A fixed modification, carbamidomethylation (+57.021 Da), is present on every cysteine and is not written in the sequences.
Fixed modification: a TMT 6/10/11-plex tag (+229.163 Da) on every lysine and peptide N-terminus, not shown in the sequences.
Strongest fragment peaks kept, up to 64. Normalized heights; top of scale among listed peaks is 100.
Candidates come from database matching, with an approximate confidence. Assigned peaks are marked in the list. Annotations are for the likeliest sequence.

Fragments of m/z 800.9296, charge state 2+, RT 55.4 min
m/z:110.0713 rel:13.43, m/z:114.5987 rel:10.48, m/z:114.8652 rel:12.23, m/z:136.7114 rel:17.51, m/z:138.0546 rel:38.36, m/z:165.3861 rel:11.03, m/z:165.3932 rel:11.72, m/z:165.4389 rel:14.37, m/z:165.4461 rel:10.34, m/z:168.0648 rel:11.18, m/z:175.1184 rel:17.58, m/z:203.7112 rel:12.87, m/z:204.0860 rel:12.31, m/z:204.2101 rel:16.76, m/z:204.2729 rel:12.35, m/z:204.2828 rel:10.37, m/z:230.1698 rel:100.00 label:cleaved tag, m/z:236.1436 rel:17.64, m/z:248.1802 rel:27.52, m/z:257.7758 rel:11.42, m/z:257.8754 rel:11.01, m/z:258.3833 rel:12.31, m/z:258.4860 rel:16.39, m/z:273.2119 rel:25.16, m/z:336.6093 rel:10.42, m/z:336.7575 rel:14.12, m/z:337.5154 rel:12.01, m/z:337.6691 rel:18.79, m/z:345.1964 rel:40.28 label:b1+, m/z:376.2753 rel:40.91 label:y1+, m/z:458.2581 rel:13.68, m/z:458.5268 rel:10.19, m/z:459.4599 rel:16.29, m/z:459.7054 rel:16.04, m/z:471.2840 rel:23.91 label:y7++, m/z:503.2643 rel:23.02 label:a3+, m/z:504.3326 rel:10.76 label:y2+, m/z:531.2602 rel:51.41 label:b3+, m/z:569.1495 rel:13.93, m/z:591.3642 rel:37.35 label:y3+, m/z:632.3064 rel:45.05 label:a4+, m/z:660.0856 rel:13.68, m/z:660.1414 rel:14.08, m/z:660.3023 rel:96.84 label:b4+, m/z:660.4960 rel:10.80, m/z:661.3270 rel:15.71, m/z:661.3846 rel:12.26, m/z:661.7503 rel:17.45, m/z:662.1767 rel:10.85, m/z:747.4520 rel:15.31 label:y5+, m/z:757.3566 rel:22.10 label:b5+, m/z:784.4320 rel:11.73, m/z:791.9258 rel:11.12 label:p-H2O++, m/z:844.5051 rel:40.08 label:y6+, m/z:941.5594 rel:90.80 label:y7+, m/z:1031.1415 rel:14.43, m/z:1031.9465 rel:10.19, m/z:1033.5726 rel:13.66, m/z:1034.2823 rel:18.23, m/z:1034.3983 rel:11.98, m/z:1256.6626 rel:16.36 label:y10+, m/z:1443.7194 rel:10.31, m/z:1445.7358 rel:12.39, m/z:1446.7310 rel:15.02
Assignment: DGEEPPGVSQK
P(correct): 0.99
Modified residues: only the fixed ones
Formula: C63[13C]8H115N15[15N]2O24
Calculated mass: 1599.8510 Da
Precursor error: -4.0 ppm
Matched intensity: 49%
Protein match: U3 small nucleolar RNA-associated protein 25 homolog (Utp25, Q8BTT6)
Measured neutral mass: 1599.845 Da
Order not shown by the fragments: G2-E3, G7-V8

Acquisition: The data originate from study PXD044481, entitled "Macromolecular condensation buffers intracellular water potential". Source organism: Mus musculus. Recorded for this sample: material: primary lung fibroblasts; tmt channels: control, hypoosmotic, hyperosmotic, low temperature, high temperature (duplicates) mixed in one run. Peptides were generated by digestion with trypsin. The peptide ions were fragmented by HCD; the mass spectrometer was Q Exactive.